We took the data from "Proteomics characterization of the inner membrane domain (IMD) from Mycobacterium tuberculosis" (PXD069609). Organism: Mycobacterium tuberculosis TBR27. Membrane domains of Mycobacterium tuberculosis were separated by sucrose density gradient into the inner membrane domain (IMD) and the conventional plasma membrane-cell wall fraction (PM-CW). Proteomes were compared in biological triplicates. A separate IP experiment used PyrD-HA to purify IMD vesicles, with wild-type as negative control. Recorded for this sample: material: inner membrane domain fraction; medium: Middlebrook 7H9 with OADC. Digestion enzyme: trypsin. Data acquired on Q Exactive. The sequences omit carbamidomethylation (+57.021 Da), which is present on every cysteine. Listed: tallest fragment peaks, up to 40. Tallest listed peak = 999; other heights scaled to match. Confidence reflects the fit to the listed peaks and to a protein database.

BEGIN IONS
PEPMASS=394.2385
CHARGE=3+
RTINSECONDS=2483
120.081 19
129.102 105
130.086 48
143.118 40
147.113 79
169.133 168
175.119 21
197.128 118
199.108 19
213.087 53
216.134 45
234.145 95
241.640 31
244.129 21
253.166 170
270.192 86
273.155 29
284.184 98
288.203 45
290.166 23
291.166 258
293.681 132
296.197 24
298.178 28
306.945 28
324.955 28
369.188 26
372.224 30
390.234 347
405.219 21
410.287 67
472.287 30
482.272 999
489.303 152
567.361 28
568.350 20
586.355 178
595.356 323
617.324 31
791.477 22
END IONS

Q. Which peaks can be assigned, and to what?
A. y1 +K = 147.113, y2 +S = 234.145, y3 +G = 291.166, y4 +V = 390.234, y5 +V = 489.303, y6 +P = 586.355, y6++ = 293.681, b2 +LR = 270.192, b4 +PD = 482.272, b4++ = 241.640, b5 +I = 595.356, b5++ = 298.178, b7 +PV = 791.477, y1-H2O = 129.102, y1-NH3 = 130.086, y2-H2O = 216.134, y3-H2O = 273.155, y4-H2O = 372.224, y6-H2O = 568.350, b2-NH3 = 253.166, b3-H2O++ = 175.119, a5 = 567.361, int(PV-CO) = 169.133, int(PV) = 197.128, int(PD) = 213.087, int(VGS) = 244.129, int(PVV) = 296.197, int(RPD) = 369.188

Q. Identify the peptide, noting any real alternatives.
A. {"LRPDIPVVGSK": "confident"}

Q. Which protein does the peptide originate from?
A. Ribonuclease J (rnj, P9WGZ9), residues 96 to 106.

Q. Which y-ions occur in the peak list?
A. y1, y2, y3, y4, y5 and y6.

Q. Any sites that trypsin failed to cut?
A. No missed sites.

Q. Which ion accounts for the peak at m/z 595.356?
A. The m/z 595.356 peak is b5, meaning the first 5 residues (LRPDI), charge 1+.